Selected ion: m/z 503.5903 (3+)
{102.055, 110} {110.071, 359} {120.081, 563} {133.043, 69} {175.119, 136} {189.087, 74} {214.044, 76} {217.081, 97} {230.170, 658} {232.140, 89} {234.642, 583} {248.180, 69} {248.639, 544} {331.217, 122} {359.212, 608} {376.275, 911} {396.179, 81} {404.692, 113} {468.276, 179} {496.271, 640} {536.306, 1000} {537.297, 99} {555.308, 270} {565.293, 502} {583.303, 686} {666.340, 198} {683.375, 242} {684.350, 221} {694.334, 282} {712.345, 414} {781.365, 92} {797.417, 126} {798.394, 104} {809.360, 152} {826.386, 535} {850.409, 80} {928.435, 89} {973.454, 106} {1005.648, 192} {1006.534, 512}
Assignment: (+229.16)-EHSENFC(+57.02)K(+229.16)
Estimated confidence: 99%
Share of listed intensity explained: 81% | Bonds covered: 7 of 7 | From protein: Serine/threonine-protein kinase MRCK beta (CDC42BPB, Q9Y5S2) | Position in protein: 648-655 | Organism: Homo sapiens
Explained peaks: Imm-E at 102.055 | Imm-H at 110.071 | Imm-F at 120.081 | Imm-C(cam) at 133.043 | SE-CO internal at 189.087 | SE internal at 217.081 | cleaved tag at 230.170 | b2 2+ at 248.639 | a1 at 331.217 | b1 at 359.212 | y1 at 376.275 | b5-H2O 2+ at 404.692 | a2 at 468.276 | b2 at 496.271 | y2 at 536.306 | a3 at 555.308 | b3-H2O at 565.293 | b3 at 583.303 | y3 at 683.375 | a4 at 684.350 | b4-H2O at 694.334 | b4 at 712.345 | y4 at 797.417 | a5 at 798.394 | b5-NH3 at 809.360 | b5 at 826.386 | b6 at 973.454

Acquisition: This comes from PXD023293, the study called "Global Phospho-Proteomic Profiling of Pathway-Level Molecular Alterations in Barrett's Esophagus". The biological material was derived from Homo sapiens. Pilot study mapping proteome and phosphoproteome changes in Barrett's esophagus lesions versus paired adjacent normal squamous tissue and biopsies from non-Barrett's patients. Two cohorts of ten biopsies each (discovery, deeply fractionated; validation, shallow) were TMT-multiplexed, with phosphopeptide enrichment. The sample: material: esophageal biopsy; multiplexed: Barrett's esophagus, paired adjacent normal and non-Barrett's control biopsies. For digestion, trypsin was used. Instrument of acquisition: Q Exactive HF-X. These are deconvoluted peaks, so an ion of higher charge, the precursor included, can appear at its 1+ m/z.